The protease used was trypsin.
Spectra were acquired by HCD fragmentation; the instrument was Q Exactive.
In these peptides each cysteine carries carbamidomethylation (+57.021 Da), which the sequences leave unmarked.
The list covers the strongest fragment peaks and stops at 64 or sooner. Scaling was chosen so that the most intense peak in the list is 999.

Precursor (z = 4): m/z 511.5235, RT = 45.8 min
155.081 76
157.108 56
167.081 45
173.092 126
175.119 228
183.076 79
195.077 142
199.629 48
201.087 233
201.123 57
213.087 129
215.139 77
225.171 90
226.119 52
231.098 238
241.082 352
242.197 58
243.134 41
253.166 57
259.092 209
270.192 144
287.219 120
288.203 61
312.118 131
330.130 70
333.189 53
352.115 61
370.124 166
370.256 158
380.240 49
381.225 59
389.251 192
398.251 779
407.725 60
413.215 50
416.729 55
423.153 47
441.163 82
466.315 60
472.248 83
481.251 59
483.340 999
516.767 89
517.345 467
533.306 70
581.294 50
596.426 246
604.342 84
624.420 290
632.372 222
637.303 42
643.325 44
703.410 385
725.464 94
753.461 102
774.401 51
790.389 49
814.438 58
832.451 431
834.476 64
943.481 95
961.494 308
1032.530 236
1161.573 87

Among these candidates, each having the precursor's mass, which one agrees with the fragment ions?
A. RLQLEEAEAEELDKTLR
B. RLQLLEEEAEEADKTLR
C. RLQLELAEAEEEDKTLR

B
Count the b and y ions that match: 8 for A, 19 for B and 9 for C.

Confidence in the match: almost certain
What each peak is: 398.251 b3, 517.345 y4, 832.451 y7, 703.410 y6, 241.082 int. EE-H2O, 961.494 y8, 624.420 b5, 596.426 a5, 231.098 int. EE-CO, 1032.530 y9, 201.087 int. EA, 175.119 y1, 632.372 y5, 259.092 int. EE, 389.251 y3, 370.256 a3, 270.192 b2, 312.118 int. EEA-H2O, 173.092 int. EA-CO, 753.461 b6, 943.481 y8-H2O, 725.464 a6, 516.767 y9++, 1161.573 y10, 472.248 y8-H2O++, 183.076 int. EA-H2O, 215.139 int. TL, 330.130 int. EEA, 288.203 y2, 407.725 y7-H2O++, 381.225 b3-NH3, 481.251 y8++, 242.197 a2, 814.438 y7-H2O, 253.166 b2-NH3, 157.108 y1-H2O, 416.729 y7++, 581.294 y10++, 380.240 b3-H2O, 199.629 b3++, 637.303 y11-NH3++, 243.134 int. LE